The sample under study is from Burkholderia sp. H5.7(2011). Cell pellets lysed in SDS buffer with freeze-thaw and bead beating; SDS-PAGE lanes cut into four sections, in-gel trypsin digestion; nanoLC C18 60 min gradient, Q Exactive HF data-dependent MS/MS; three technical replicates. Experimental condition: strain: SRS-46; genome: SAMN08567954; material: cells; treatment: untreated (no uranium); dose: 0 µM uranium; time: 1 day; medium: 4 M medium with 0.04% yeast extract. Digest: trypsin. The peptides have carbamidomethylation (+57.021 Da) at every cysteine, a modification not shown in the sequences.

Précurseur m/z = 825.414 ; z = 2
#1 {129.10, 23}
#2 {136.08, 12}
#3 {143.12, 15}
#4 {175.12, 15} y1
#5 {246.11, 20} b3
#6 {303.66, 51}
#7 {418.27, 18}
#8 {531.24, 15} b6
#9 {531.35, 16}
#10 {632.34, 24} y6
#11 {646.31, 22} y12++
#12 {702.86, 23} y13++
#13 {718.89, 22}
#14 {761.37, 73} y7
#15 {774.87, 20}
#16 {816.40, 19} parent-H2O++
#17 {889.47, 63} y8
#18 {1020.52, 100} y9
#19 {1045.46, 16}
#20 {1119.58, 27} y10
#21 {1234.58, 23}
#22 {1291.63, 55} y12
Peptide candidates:
1. TGSLGDVMKESVEAAR (confidence 99%)
PTMs: none
Monoisotopic mass: 1648.8090 Da
Matched intensity: 68%
Backbone bonds with an ion: 8 of 15
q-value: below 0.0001
Measured neutral mass: 1648.813 Da